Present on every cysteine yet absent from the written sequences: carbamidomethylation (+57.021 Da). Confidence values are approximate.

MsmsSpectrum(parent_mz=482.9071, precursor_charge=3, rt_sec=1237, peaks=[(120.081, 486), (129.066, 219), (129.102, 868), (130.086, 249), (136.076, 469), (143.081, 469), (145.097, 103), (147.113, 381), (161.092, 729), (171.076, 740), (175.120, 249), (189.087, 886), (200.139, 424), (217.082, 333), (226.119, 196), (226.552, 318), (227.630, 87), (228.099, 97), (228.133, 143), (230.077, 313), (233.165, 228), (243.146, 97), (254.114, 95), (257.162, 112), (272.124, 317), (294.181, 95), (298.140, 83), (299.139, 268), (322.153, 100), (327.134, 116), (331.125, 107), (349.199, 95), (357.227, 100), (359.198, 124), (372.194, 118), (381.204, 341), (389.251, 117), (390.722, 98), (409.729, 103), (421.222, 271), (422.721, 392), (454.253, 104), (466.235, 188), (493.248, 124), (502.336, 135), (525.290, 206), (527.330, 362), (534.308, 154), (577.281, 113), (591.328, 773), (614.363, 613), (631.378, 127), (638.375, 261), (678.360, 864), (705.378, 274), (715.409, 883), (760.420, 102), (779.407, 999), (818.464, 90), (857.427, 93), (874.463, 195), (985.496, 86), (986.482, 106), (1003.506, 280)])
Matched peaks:
- 147.11: y1 +K
- 389.25: y3 +NK
- 502.34: y4 +L
- 631.38: y5 +E
- 760.42: y6 +E
- 874.46: y7 +N
- 1003.51: y8 +E
- 217.08: b2 +TD
- 331.13: b3 +N
- 129.10: y1-H2O
- 130.09: y1-NH3
- 985.50: y8-H2O
- 986.48: y8-NH3
- 493.25: y8-H2O^2
- 189.09: a2
Possible identities:
1) TDNIENEELNKK: near certain
PTMs: none | Formula: C59H99N17O25 | Monoisotopic mass: 1445.6998 Da | Explained intensity: 22% | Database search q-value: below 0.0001 | From protein: Lipid A core-O-antigen ligase-like enyme (Ferpe_0250, H9UA53) | Location: 743-754 | Taxon: Fervidobacterium pennivorans | Observed mass: 1445.699 Da | Order not shown by the fragments: T1-D2, N10-K11

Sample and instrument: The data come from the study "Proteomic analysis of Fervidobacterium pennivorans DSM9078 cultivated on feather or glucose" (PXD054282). The sample under study is from Fervidobacterium pennivorans DSM 9078. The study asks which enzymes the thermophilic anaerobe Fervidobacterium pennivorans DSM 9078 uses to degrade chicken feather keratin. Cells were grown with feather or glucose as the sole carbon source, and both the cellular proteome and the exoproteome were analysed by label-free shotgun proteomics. Sample details: strain: DSM 9078; genome: CP003260. Digested with trypsin. The peptides were measured on Orbitrap Exploris 480.